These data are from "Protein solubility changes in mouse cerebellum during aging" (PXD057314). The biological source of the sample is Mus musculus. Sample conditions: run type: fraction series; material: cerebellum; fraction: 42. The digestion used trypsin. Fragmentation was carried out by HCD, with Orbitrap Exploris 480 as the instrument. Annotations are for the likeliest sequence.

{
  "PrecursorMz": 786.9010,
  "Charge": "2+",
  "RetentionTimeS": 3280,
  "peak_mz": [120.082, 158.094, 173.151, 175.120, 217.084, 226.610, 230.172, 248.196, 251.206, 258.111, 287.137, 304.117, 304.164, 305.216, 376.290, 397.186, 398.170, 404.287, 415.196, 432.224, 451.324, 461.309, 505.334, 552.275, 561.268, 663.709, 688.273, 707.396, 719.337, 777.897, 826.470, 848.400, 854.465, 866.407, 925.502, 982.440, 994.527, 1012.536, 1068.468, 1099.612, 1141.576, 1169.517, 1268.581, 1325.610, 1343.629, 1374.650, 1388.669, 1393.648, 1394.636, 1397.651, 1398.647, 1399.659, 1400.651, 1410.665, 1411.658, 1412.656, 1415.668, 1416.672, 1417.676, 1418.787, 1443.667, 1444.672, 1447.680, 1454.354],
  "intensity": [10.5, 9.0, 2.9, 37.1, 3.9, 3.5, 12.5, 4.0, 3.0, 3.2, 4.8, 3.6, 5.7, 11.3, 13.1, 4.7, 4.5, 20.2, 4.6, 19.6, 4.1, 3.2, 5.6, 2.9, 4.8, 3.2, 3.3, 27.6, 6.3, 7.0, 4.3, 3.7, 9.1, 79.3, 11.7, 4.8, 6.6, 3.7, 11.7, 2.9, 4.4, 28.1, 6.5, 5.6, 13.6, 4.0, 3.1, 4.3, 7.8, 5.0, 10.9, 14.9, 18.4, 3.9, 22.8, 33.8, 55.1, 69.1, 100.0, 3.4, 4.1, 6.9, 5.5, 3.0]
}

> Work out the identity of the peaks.
175.120: y1 +R, 304.164: y2 +E, 432.224: y3 +Q, 561.268: y4 +E, 719.337: y6 +AS, 866.407: y7 +F, 1068.468: y9 +SD, 1169.517: y10 +T, 404.287: b1 +(+304.21)-V, 505.334: b2 +T, 707.396: b4 +SD, 854.465: b5 +F, 925.502: b6 +A, 1012.536: b7 +S, 1141.576: b8 +E, 158.094: y1-NH3, 287.137: y2-NH3, 415.196: y3-NH3, 848.400: y7-H2O, 994.527: b7-H2O, 376.290: a1, 826.470: a5, 777.897: prec-H2O 2+, 217.084: internal SE, 258.111: internal EQ, 304.117: internal TSD, 120.082: imm. F, 305.216: intact tag

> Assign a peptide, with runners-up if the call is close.
(+304.21)-VTSDFASEQER
Estimated probability: 0.99
Could also be: -